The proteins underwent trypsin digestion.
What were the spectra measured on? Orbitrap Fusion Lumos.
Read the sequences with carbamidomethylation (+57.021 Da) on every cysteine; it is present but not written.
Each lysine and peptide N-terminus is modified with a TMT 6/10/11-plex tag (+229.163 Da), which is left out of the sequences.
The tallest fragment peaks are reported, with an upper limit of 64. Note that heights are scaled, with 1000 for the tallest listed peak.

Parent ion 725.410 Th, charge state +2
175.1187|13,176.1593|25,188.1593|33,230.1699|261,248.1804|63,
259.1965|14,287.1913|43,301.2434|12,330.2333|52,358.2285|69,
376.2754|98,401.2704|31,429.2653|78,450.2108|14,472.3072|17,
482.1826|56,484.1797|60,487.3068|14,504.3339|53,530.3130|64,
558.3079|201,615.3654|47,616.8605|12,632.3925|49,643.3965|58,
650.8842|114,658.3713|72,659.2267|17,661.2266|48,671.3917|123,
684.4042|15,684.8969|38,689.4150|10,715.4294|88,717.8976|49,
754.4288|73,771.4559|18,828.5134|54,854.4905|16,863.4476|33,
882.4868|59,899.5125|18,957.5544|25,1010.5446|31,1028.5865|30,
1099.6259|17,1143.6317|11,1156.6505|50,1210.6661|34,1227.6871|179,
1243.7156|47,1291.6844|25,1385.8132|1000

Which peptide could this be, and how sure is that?
GAAELM[Oxidation]QQK 99%

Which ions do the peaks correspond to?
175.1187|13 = ?,176.1593|25 = ?,188.1593|33 = ?,230.1699|261 = whole tag,248.1804|63 = ?,
259.1965|14 = a1,287.1913|43 = b1,301.2434|12 = ?,330.2333|52 = a2,358.2285|69 = b2,
376.2754|98 = y1,401.2704|31 = a3,429.2653|78 = b3,450.2108|14 = ?,472.3072|17 = ?,
482.1826|56 = ?,484.1797|60 = ?,487.3068|14 = y2-NH3,504.3339|53 = y2,530.3130|64 = a4,
558.3079|201 = b4,615.3654|47 = y3-NH3,616.8605|12 = ?,632.3925|49 = y3,643.3965|58 = a5,
650.8842|114 = ?,658.3713|72 = ?,659.2267|17 = ?,661.2266|48 = ?,671.3917|123 = b5,
684.4042|15 = ?,684.8969|38 = ?,689.4150|10 = ?,715.4294|88 = y4-CH4SO,717.8976|49 = ?,
754.4288|73 = b6-CH4SO,771.4559|18 = ?,828.5134|54 = y5-CH4SO,854.4905|16 = ?,863.4476|33 = ?,
882.4868|59 = b7-CH4SO,899.5125|18 = ?,957.5544|25 = y6-CH4SO,1010.5446|31 = b8-CH4SO,1028.5865|30 = y7-CH4SO,
1099.6259|17 = y8-CH4SO,1143.6317|11 = ?,1156.6505|50 = ?,1210.6661|34 = ?,1227.6871|179 = ?,
1243.7156|47 = ?,1291.6844|25 = ?,1385.8132|1000 = ?